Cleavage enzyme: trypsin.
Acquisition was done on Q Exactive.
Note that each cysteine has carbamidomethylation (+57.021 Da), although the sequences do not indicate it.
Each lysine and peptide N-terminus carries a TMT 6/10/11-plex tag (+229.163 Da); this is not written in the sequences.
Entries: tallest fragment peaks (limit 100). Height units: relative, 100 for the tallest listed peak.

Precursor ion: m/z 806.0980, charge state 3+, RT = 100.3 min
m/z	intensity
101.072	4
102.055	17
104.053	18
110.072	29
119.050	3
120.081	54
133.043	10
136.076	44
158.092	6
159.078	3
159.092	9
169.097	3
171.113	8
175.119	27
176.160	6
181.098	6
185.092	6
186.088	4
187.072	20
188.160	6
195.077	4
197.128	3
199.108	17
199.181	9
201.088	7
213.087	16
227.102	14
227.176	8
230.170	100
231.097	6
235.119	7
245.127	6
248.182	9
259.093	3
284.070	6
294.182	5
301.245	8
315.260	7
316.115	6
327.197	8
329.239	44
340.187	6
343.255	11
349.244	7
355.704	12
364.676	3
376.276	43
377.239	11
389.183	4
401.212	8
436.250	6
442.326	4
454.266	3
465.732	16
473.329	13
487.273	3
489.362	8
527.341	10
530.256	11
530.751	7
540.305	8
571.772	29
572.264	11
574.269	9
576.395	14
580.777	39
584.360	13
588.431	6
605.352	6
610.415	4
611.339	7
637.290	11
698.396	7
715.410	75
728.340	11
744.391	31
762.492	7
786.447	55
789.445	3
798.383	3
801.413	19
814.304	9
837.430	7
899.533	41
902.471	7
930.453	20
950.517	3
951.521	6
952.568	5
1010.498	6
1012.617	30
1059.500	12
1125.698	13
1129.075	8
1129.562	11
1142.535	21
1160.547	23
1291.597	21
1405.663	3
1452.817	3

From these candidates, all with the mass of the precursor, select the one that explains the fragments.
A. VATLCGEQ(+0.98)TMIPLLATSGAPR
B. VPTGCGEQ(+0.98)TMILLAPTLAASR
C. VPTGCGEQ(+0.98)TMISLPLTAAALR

Answer: B

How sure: 99%
Ions assigned:
| m/z | ion |
|---|---|
| 102.055 | immonium E |
| 104.053 | immonium M |
| 133.043 | immonium C(cam) |
| 158.092 | y1-NH3 |
| 175.119 | y1 |
| 230.170 | cleaved tag |
| 245.127 | y2-NH3 |
| 301.245 | a1 |
| 316.115 | internal GEQ(+0.98) |
| 329.239 | b1 |
| 454.266 | internal PTLAA |
| 527.341 | b3 |
| 584.360 | b4 |
| 715.410 | y7 |
| 744.391 | b5 |
| 786.447 | y8 |
| 801.413 | b6 |
| 899.533 | y9 |
| 930.453 | b7 |
| 1012.617 | y10 |
| 1059.500 | b8 |
| 1125.698 | y11 |
| 1142.535 | b9-H2O |
| 1160.547 | b9 |
| 1291.597 | b10 |